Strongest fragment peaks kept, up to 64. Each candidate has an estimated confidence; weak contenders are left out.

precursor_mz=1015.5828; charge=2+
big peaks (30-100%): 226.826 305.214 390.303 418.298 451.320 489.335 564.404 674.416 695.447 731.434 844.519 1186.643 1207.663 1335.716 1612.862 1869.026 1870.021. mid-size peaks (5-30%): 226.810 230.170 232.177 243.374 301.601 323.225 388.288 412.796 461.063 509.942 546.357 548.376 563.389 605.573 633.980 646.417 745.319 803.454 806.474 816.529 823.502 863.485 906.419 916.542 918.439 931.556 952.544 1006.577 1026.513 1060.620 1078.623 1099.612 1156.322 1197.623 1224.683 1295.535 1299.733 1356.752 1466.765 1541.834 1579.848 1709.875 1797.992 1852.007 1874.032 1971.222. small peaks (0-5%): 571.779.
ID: (tmtpro)-IAGQGLSFEQMLK(tmtpro) (very strong)
Modifications: a TMTpro tag on the N-terminus and a TMTpro tag on K13
Theoretical neutral mass: 2029.1527 Da
Precursor mass error: -0.8 ppm
Backbone bonds with an ion: 12 of 12
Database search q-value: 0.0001
Precursor neutral mass: 2029.151 Da
Residues the ladder does not order: none
What each peak is: cleaved tag (305.214), a1 (390.303), b1 (418.298), y1 (451.320), b2 (489.335), b3 (546.357), y2 (564.404), a4 (646.417), b4 (674.416), y3 (695.447), b5 (731.434), y4-NH3 (806.474), a6 (816.529), y4 (823.502), b6 (844.519), b7 (931.556), y5 (952.544), precursor-H2O²⁺ (1006.577), b8-H2O (1060.620), b8 (1078.623), y6 (1099.612), y7 (1186.643), b9 (1207.663), y8 (1299.733), b10 (1335.716), y9 (1356.752), b11 (1466.765), y11 (1541.834), b12 (1579.848), y12 (1612.862)

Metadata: Digested with trypsin. Analysis was carried out on Orbitrap Fusion Lumos.